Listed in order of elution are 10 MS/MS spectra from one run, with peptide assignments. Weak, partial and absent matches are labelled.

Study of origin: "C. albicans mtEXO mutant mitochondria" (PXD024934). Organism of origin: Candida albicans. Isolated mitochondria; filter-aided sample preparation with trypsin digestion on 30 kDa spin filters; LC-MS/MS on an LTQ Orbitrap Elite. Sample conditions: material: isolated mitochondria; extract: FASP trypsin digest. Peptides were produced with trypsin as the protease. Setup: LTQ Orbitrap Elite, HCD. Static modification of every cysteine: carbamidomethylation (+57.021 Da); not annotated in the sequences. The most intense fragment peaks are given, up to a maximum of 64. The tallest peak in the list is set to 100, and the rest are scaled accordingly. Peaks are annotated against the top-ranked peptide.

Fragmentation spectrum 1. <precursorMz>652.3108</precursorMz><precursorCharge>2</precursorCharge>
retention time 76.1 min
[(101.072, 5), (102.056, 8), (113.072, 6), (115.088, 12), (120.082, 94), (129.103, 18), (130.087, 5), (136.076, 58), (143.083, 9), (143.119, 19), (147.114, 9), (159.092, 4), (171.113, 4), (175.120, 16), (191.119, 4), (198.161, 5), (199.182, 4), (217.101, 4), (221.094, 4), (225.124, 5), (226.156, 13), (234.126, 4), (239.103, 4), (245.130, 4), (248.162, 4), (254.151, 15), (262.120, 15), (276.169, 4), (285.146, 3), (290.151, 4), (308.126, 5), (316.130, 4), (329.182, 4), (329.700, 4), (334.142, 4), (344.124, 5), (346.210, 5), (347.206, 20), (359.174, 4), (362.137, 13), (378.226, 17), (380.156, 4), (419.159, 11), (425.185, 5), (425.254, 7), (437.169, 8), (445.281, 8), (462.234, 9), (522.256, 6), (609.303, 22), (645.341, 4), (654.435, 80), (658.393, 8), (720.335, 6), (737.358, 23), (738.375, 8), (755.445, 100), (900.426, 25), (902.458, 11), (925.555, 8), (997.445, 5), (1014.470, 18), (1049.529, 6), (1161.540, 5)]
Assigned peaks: y1+ (175.120), y2+ (276.169), y3+ (347.206), y4+ (462.234), y5+ (609.303), y6+ (737.358), y7+ (900.426), y8+ (1014.470), y9+ (1161.540), b2+ (143.083), b3+ (290.151), y6-NH3+ (720.335), y8-NH3+ (997.445), a2+ (115.088), int. FDA (334.142), int. FNY (425.185), imm. Q (101.072), imm. F (120.082), imm. Y (136.076)
Proposed sequence: AAFNYQFDATR (very high, 99%)

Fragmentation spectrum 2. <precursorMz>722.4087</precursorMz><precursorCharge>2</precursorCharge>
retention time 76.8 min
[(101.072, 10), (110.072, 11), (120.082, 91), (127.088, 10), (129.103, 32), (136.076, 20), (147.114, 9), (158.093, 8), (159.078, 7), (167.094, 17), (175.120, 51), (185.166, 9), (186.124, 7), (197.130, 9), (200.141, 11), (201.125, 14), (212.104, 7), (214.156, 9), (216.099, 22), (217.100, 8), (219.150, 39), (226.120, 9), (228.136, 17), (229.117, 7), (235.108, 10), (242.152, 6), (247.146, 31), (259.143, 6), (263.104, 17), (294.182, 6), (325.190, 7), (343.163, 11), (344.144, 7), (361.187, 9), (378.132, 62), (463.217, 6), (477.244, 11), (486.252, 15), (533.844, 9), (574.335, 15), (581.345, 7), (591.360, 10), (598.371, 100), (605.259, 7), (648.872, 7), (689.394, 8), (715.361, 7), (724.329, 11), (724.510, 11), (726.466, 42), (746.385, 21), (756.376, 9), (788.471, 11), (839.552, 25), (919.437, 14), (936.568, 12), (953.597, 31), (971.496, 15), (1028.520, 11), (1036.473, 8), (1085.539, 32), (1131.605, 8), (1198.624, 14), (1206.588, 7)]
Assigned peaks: y1+ (175.120), y5+ (598.371), y6+ (726.466), y7+ (839.552), y8+ (953.597), y9++ (533.844), y10++ (591.360), y11++ (648.872), b2+ (263.104), b3+ (378.132), b5+ (605.259), y1-NH3+ (158.093), y5-NH3+ (581.345), y8-NH3+ (936.568), a2+ (235.108), int. LN-CO (200.141), int. PN (212.104), int. LN (228.136), int. PNI (325.190), int. DLN (343.163), imm. F (120.082)
Proposed sequence: FDDLNLKPNIVR (very high, 99%)

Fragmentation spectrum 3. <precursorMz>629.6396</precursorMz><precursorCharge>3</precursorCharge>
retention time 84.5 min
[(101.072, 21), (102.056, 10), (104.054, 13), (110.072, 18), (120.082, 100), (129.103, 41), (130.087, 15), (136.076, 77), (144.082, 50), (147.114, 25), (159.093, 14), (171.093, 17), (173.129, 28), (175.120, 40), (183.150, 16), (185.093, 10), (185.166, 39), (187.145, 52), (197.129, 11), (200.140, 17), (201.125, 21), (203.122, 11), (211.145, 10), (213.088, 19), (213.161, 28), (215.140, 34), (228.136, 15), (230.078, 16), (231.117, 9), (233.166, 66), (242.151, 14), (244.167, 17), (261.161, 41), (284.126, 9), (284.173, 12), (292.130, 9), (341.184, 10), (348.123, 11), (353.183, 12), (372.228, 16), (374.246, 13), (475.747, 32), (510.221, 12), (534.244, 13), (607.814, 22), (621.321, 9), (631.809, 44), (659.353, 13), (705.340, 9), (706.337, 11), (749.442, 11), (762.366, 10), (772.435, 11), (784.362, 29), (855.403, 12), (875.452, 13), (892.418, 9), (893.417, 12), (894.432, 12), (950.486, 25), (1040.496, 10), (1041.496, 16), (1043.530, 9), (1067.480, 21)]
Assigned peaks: y1+ (147.114), y2+ (284.173), y7+ (784.362), y8+ (855.403), y10+ (1067.480), y10++ (534.244), b2+ (261.161), b3+ (374.246), y1-H2O+ (129.103), y1-NH3+ (130.087), y5-NH3++ (292.130), a2+ (233.166), int. PDA (284.126), int. MTD (348.123), imm. M (104.054), imm. H (110.072), imm. F (120.082)
Proposed sequence: FILVMTDPDAPSNSDHK (high, 90%)

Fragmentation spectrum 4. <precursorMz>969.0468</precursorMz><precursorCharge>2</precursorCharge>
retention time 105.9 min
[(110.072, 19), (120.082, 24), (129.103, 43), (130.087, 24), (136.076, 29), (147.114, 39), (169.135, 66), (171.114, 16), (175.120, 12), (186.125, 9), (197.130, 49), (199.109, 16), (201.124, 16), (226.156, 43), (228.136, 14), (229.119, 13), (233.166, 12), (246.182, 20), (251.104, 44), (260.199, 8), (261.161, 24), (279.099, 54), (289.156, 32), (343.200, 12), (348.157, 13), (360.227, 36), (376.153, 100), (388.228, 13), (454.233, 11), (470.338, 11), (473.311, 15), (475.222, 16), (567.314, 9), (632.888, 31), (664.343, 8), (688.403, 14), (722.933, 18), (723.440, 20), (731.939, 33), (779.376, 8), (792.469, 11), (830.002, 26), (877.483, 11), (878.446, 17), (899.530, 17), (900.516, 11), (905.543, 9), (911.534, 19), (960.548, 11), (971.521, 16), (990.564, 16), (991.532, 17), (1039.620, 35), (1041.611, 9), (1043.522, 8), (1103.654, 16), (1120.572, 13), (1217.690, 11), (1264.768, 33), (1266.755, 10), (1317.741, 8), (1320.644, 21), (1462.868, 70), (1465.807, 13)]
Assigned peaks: y1+ (147.114), y2+ (246.182), y3+ (360.227), y4+ (473.311), y9+ (1039.620), y11+ (1264.768), y11++ (632.888), y13+ (1462.868), y13++ (731.939), y15++ (830.002), y16++ (911.534), b2+ (279.099), b3+ (376.153), b4+ (475.222), y1-H2O+ (129.103), y1-NH3+ (130.087), y3-NH3+ (343.200), y13-H2O++ (722.933), a2+ (251.104), a3+ (348.157), int. PV-CO (169.135), int. PT-CO (171.114), int. PV (197.130), int. PT (199.109), int. PK (226.156), int. IN (228.136), int. PNEL (454.233), int. PNELL (567.314), imm. Y (136.076), y13-H2O++ iso1 (723.440)
Proposed sequence: DYPVPTPKPNELLINVK (very high, 99%)

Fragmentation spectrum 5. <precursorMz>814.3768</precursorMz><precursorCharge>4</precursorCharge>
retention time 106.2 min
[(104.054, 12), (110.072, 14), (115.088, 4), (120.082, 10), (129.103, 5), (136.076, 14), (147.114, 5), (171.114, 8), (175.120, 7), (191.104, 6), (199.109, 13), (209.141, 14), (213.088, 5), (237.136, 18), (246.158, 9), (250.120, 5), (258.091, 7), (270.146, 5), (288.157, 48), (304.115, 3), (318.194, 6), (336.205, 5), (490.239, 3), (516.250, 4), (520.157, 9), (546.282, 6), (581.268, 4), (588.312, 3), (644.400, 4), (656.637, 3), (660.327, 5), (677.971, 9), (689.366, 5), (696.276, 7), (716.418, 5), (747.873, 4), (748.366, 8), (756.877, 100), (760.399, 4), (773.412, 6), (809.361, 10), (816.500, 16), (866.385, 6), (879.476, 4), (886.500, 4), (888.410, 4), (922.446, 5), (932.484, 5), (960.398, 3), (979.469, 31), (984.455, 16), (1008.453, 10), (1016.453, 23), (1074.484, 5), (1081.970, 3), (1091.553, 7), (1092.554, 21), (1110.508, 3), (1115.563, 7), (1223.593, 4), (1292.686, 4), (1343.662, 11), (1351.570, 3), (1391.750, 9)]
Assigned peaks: y1+ (175.120), y2+ (246.158), y5+ (588.312), y6+ (689.366), y7+ (760.399), y9+ (932.484), y14++ (756.877), y18++ (1016.453), y18+++ (677.971), y19++ (1081.970), b6+ (696.276), b7+ (809.361), b8+ (922.446), b9+ (979.469), b9++ (490.239), b10+ (1092.554), b11+ (1223.593), y14-H2O++ (747.873), y14-NH3++ (748.366), y18-CH4SO++ (984.455), int. LG (171.114), int. DP (213.088), int. PC (258.091), int. PCM[Oxidation]D (520.157), int. PPRDD (581.268), imm. M (104.054), imm. H (110.072)
Proposed sequence: GEGHWEILGIMPCM[Oxidation]DPPRDDTAATVNEAR (high, 85%)
Another precursor seems to contribute: HVVFGEVTDGLDIVK [z=2] - y1+ (147.114), b2+ (237.136), b3+ (336.205), y6+ (644.400), y12+ (1292.686), y13+ (1391.750)

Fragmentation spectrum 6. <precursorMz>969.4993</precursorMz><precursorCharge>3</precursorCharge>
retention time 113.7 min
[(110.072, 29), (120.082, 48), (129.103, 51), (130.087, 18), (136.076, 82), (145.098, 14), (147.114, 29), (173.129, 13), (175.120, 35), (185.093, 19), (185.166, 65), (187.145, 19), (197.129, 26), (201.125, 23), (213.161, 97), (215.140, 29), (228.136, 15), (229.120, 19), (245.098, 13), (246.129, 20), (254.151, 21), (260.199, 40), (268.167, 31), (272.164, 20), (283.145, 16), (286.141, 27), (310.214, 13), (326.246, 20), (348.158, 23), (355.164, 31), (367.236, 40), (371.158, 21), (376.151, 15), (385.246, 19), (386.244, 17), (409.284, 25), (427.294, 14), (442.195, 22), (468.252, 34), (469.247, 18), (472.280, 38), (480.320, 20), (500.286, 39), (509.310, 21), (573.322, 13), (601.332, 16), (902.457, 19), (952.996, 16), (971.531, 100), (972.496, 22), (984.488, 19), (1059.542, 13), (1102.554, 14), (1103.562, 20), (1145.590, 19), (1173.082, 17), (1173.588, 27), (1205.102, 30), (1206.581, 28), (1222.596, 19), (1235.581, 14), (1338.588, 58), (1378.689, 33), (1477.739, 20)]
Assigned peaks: y1+ (147.114), y2+ (260.199), y4+ (472.280), y5+ (573.322), y10+ (1222.596), y12+ (1378.689), y17++ (984.488), y22++ (1205.102), b2+ (213.161), b3+ (326.246), b4+ (427.294), y1-H2O+ (129.103), y1-NH3+ (130.087), b4-H2O+ (409.284), b5-H2O+ (480.320), a2+ (185.166), int. ADAP (355.164), int. PSAD (371.158), int. PSADA (442.195), imm. F (120.082), imm. Y (136.076)
Proposed sequence: VIITAPSADAPM[Oxidation]FVVGVNEDKYTPDLK (high, 90%)

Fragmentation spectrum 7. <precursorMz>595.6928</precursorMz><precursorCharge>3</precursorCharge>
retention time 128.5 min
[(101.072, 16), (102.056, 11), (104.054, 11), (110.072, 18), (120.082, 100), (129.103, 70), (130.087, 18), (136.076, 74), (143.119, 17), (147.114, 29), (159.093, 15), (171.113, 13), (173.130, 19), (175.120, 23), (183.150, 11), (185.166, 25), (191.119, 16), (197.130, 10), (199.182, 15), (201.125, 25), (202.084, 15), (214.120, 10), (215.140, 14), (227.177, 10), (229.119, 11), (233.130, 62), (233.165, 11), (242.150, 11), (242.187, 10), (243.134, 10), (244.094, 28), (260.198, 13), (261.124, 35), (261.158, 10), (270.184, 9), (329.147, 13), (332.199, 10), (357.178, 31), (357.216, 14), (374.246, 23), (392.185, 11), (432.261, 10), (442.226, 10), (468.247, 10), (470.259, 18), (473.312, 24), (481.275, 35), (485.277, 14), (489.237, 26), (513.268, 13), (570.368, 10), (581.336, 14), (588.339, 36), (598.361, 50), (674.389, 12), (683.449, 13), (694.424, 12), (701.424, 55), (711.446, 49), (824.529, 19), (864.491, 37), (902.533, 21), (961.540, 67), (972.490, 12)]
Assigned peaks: y1+ (147.114), y2+ (260.198), y3+ (374.246), y4+ (473.312), y5+ (588.339), y6+ (701.424), y7+ (864.491), y8+ (961.540), y8++ (481.275), b2+ (242.187), b3+ (357.216), b4+ (485.277), b5+ (598.361), b6+ (711.446), b7+ (824.529), y1-H2O+ (129.103), y1-NH3+ (130.087), b4-NH3+ (468.247), b5-NH3+ (581.336), b6-NH3+ (694.424), a5+ (570.368), a6+ (683.449), int. LI-CO (199.182), int. LD-CO (201.125), int. VN (214.120), int. LI (227.177), int. LD (229.119), int. PY-CO (233.130), int. QL (242.150), int. DQ (244.094), int. PY (261.124), int. DVN (329.147), int. DQL (357.178), int. YLD (392.185), int. PYLD (489.237), imm. Q (101.072), imm. Y (136.076)
Proposed sequence: IKDQLILPYLDVNLK (very high, 99%)

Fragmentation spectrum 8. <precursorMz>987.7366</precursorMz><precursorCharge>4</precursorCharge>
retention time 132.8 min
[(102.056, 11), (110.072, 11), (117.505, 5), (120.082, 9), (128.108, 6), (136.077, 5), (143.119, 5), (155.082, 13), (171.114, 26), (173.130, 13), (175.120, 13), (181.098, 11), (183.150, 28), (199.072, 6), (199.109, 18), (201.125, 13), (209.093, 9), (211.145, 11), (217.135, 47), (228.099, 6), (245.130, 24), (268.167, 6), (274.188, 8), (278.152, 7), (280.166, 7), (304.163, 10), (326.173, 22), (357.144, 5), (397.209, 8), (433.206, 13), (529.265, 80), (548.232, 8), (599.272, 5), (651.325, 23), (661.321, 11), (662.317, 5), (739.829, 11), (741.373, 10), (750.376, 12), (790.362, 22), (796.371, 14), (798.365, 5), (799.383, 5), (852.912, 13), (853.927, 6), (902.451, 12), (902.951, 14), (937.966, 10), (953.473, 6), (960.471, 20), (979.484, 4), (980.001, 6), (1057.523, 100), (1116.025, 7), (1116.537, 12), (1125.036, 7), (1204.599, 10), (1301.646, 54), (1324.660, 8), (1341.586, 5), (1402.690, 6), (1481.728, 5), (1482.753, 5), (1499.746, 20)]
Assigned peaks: y1+ (175.120), y2+ (304.163), y3+ (433.206), y4+ (548.232), y5+ (661.321), y6+ (790.362), y8+ (960.471), y9+ (1057.523), y9++ (529.265), y10+ (1204.599), y11+ (1301.646), y11++ (651.325), y12+ (1402.690), y13+ (1499.746), y13++ (750.376), b2+ (201.125), b8+ (799.383), y13-H2O+ (1481.728), y13-H2O++ (741.373), b3-H2O+ (280.166), a2+ (173.130), int. VA-CO (143.119), int. PG (155.082), int. VA (171.114), int. TP-H2O (181.098), int. PI-CO (183.150), int. TP (199.109), int. PI (211.145), int. PF-CO (217.135), int. PF (245.130), int. PGI (268.167), int. PID (326.173), int. PGIE (397.209), int. PIDGSE (599.272), imm. E (102.056), imm. H (110.072), imm. F (120.082)
Proposed sequence: VTPIDGSEAQEVEADHIIVATGSEPTPFPGIEIDEER (high, 90%)

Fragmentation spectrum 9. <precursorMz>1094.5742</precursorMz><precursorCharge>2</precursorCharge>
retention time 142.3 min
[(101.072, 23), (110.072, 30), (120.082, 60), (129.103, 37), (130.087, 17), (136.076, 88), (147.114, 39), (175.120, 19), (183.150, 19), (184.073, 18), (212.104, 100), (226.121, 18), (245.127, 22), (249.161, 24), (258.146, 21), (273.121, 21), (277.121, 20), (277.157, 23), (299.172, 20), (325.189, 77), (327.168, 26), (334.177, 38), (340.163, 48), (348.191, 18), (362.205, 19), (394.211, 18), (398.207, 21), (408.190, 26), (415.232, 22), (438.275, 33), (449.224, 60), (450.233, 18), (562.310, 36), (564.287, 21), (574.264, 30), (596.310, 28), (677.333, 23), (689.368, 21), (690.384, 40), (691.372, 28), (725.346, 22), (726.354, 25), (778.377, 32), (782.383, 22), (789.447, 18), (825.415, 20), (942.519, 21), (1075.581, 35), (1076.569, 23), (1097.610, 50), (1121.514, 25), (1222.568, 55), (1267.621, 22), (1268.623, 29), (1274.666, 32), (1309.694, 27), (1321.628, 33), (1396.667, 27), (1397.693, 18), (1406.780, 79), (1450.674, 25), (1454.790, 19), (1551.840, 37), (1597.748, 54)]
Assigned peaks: y1+ (147.114), y4+ (348.191), y14+ (1406.780), b3+ (258.146), b8+ (782.383), y1-H2O+ (129.103), y1-NH3+ (130.087), imm. Q (101.072), imm. F (120.082)
Proposed sequence: SGLANPNQPPSFLFLGLSGSGK (low, 60%)
Another precursor seems to contribute: GSGAYGVFEVTDDITDICAAK [z=2] - b4+ (273.121), y4+ (449.224), y5+ (562.310), y6+ (677.333), y7+ (778.377), y10+ (1121.514), y11+ (1222.568), y13+ (1450.674), y14+ (1597.748)

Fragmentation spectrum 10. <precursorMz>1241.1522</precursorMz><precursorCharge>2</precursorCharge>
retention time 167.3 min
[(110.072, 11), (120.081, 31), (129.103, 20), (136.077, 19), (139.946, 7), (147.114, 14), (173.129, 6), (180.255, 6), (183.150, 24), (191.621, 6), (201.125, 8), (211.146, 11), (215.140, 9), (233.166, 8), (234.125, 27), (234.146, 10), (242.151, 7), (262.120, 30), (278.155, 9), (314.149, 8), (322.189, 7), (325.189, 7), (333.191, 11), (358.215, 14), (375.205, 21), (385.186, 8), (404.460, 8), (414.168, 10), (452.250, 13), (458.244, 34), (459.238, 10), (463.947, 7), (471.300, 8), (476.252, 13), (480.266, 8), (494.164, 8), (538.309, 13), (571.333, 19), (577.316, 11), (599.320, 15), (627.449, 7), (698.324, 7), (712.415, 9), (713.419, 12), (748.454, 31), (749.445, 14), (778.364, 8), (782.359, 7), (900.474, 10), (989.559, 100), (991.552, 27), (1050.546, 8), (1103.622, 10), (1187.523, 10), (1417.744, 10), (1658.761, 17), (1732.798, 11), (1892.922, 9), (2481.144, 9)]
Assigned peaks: y1+ (147.114), y2+ (278.155), y4+ (538.309), y6+ (748.454), y9+ (989.559), b2+ (262.120), b3+ (375.205), b4+ (476.252), y1-H2O+ (129.103), b4-H2O+ (458.244), b5-H2O+ (571.333), a2+ (234.125), int. IP-CO (183.150), int. IP (211.146), int. IT (215.140), int. NQA (314.149), int. PIF (358.215), int. NQAA (385.186), int. PGSPI (452.250), int. PIFI (471.300), int. PGSPIF (599.320), imm. F (120.081), imm. Y (136.077)
Proposed sequence: NFITLYNQAANEIPGSPIFIMK (high, 90%)